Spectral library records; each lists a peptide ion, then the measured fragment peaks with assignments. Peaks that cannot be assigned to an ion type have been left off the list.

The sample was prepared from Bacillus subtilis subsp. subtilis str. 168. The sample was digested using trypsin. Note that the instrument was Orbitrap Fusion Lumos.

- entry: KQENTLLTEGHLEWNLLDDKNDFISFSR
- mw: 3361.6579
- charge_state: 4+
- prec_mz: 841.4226
mass/charge INTENSITY   Annotation
159.092     16          W immonium
239.150     14          b2-H2O
262.151     16          y2
496.251     31          y4
557.791     22          b10++
609.337     33          y5
614.801     20          y10++
747.382     15          b13++
756.405     34          y6
837.166     56          parent-NH3++++
837.416     95          parent-NH3++++ iso1
837.669     100         parent-NH3++++ iso2
897.444     26          b15++
953.991     30          b16++
985.472     88          y8
1056.522    18          y17++
1057.024    39          y17++ iso1
1068.040    23          b18++
1078.860    30          y27+++
1079.195    81          y27+++ iso1
1125.554    54          b19++
1343.622    30          y11
P(correct): 0.99

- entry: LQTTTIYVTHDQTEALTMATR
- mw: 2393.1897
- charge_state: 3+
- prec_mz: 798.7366
mass/charge INTENSITY   Annotation
214.155     4           a2
225.123     11          b2-NH3
242.150     50          b2
343.197     9           b3
426.234     6           b4-H2O
478.244     4           y4
579.292     12          y5
687.326     8           y12++
692.375     5           y6
737.850     6           y13++
738.353     9           y13++ iso1
763.413     11          y7
792.733     43          parent-H2O+++
868.917     29          y15++
892.456     7           y8
925.460     17          y16++
975.983     23          y17++
993.502     7           y9
1026.506    24          y18++
1077.031    100         y19++
1121.560    9           y10
1132.552    6           y20-NH3++
1236.587    7           y11
1237.589    10          y11 iso1
1373.647    6           y12
1474.698    12          y13
P(correct): 0.99